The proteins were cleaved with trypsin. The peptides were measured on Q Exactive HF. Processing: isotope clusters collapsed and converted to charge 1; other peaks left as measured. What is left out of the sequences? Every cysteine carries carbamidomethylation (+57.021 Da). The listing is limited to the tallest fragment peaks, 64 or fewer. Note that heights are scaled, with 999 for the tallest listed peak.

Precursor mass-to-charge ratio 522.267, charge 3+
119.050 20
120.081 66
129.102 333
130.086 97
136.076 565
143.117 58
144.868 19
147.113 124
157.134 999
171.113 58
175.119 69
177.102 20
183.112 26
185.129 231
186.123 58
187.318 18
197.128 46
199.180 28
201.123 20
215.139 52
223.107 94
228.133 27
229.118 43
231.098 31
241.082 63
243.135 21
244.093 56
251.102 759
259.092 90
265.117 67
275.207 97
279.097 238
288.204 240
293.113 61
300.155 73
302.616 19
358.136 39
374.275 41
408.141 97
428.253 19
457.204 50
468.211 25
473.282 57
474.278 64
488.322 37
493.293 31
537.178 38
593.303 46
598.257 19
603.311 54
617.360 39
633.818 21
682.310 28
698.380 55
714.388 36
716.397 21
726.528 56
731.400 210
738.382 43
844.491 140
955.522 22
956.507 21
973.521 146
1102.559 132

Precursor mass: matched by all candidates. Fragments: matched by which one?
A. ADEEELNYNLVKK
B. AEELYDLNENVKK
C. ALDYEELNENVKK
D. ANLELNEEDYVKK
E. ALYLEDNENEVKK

Option C.

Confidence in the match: 99%
Labelled peaks:
- y1-H2O, 129.102
- y1-NH3, 130.086
- immonium Y, 136.076
- y1, 147.113
- a2, 157.134
- b2, 185.129
- int. LD-CO, 201.123
- int. EL-CO, 215.139
- int. LN, 228.133
- int. LD, 229.118
- int. EE-CO, 231.098
- int. EE-H2O, 241.082
- int. EL, 243.135
- int. NE, 244.093
- int. DY-CO, 251.102
- int. EE, 259.092
- int. YE-CO, 265.117
- y2, 275.207
- int. DY, 279.097
- int. YE, 293.113
- b3, 300.155
- int. NEN, 358.136
- y3, 374.275
- int. DYE, 408.141
- int. NENV, 457.204
- y4, 488.322
- int. DYEE, 537.178
- y5, 617.360
- y11-NH3++, 682.310
- y6-NH3, 714.388
- y6, 731.400
- y12-H2O++, 738.382
- y7, 844.491
- y8-H2O, 955.522
- y8-NH3, 956.507
- y8, 973.521
- y9, 1102.559